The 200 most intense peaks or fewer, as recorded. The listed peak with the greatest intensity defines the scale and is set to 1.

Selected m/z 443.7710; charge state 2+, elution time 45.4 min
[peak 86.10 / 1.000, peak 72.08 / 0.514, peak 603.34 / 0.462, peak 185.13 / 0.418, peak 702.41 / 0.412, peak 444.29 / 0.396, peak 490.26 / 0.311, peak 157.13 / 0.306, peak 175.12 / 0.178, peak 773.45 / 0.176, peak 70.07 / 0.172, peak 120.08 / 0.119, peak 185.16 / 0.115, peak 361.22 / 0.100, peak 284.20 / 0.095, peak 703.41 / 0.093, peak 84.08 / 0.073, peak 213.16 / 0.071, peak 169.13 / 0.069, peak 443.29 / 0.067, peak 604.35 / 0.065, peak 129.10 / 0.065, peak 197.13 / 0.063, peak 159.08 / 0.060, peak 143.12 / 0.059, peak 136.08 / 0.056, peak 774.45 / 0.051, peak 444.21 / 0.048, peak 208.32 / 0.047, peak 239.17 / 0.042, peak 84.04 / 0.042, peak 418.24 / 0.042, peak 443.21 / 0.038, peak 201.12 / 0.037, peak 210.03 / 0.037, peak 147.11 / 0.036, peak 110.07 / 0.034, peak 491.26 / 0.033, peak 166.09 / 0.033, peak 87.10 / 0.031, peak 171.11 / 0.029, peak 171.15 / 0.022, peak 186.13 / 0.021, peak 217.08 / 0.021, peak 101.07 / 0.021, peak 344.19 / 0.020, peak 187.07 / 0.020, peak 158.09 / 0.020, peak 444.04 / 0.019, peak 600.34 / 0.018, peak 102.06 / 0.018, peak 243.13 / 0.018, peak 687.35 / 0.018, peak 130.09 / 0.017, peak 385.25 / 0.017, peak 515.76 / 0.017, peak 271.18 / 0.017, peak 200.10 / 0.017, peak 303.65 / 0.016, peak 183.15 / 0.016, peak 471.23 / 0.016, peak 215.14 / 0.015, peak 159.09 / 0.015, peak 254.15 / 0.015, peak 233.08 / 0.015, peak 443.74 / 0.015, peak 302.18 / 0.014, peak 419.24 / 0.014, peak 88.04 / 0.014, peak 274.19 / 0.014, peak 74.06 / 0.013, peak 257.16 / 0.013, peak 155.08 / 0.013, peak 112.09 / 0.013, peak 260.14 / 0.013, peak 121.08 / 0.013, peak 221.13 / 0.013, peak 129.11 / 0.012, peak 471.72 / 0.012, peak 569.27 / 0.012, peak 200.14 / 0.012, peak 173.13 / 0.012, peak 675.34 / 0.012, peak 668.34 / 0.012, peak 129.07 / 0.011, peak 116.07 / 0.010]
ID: LAVLESVR
Posterior probability: 0.99
Modifications: none
Error: -1.0 ppm
Bonds covered: 7 of 7
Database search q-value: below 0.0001
Species: Amycolatopsis mediterranei
Labelled peaks: 72.08 (imm(V)) | 84.04 (imm(E-H2O)) | 86.10 (imm(L/I)) | 87.10 (imm(L/I) isotope) | 102.06 (imm(E)) | 112.09 (imm(R-NH3)) | 129.11 (imm(R)) | 143.12 (AV-CO internal) | 157.13 (a2) | 158.09 (y1-NH3) | 171.11 (AV internal) | 175.12 (y1) | 185.13 (b2) | 185.16 (VL-CO internal) | 186.13 (b2 isotope) | 213.16 (VL internal) | 215.14 (LE-CO internal) | 217.08 (ES internal) | 243.13 (LE internal) | 257.16 (y2-NH3) | 274.19 (y2) | 284.20 (b3) | 302.18 (y5²⁺) | 361.22 (y3) | 490.26 (y4) | 491.26 (y4 isotope) | 603.34 (y5) | 604.35 (y5 isotope) | 702.41 (y6) | 703.41 (y6 isotope) | 773.45 (y7) | 774.45 (y7 isotope)

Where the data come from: Derived from Amycolatopsis mediterranei S699. Sample conditions: material: cells. The protease here was trypsin. Analysis was carried out on Q Exactive.